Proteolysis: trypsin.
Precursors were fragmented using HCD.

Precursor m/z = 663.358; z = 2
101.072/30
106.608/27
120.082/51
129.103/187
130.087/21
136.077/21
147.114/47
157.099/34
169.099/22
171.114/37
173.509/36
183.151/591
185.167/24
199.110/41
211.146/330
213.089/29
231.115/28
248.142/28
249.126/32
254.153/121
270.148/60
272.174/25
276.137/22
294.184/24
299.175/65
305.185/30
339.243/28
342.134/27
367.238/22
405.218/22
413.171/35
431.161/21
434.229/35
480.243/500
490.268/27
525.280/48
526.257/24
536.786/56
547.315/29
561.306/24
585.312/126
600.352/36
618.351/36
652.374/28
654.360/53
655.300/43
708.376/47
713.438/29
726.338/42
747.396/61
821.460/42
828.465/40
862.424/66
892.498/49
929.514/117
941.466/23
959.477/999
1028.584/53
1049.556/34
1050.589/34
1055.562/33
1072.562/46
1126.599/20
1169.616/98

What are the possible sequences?
#1 GVPLPDEALEASK, 99%

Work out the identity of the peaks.
a2 129.10, y1-NH3 130.09, y1 147.11, b2 157.10, internal-PL-CO 183.15, internal-PL 211.15, internal-PD 213.09, b3 254.15, y3 305.19, a4 339.24, internal-PDE 342.13, b4 367.24, internal-PDEA 413.17, y4 434.23, y9 2+ 480.24, internal-PDEAL 526.26, y10 2+ 536.79, y5 547.32, b6-H2O 561.31, y11 2+ 585.31, y6 618.35, internal-PDEALE 655.30, y7 747.40, y8 862.42, y9-H2O 941.47, y9 959.48, y10 1072.56, y11 1169.62